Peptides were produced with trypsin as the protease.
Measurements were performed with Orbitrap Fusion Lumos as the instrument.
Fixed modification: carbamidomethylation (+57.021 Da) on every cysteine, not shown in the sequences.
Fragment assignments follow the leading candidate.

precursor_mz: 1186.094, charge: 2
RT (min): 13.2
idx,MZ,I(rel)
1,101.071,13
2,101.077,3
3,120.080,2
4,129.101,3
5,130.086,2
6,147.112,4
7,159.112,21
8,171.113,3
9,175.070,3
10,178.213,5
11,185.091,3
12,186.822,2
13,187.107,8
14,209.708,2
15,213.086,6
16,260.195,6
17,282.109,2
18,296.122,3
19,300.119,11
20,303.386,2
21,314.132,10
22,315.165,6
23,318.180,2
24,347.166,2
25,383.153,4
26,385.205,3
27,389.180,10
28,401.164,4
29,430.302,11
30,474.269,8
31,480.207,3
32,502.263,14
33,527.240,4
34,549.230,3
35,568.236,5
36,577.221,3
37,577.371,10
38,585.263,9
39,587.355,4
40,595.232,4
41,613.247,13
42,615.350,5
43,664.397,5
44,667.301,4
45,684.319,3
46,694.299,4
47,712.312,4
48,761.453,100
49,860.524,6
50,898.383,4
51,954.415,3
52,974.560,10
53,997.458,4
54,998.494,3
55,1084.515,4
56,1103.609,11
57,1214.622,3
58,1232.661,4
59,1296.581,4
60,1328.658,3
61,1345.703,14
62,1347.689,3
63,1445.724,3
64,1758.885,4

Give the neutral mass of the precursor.
M = (m/z − 1.00728) × 2 = 2370.173 Da.

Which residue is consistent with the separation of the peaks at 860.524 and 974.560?
Gap of 114.036 observed, consistent with residue mass 114.043 for asparagine (N).

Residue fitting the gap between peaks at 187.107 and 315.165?
A difference of 128.058 is observed; it matches glutamine (Q), residue mass 128.059.

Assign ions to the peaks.
147.112	y1 +K
260.195	y2 +L
430.302	y4 +GI
577.371	y5 +F
664.397	y6 +S
761.453	y7 +P
860.524	y8 +V
974.560	y9 +N
1103.609	y10 +E
1345.703	y12 +NQ
187.107	b2 +SV
315.165	b3 +Q
527.240	b5 +PD
129.101	y1-18
130.086	y1-17
1214.622	y11-17
1084.515	y20-17^2
694.299	b7-17
159.112	a2
171.113	int. GI
185.091	int. SP
213.086	int. PD
282.109	int. PDS-18
296.122	int. PTD-18
300.119	int. PDS
314.132	int. PTD
318.180	int. FGI
389.180	int. PSFG
401.164	int. DSPT
502.263	int. PSFGI
613.247	int. PDSPTD
615.350	int. PSFGIL
101.071	imm. Q
120.080	imm. F

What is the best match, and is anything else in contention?
SVQPDSPTDVNQENVPSFGILK [0.99]

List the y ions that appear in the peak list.
y1, y2, y4, y5, y6, y7, y8, y9, y10 and y12.

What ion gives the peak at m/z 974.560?
m/z 974.560 is identified as y9, representing the last 9 residues (NVPSFGILK), charge 1+.

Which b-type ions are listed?
b2, b3 and b5.

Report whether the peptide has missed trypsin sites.
There are none.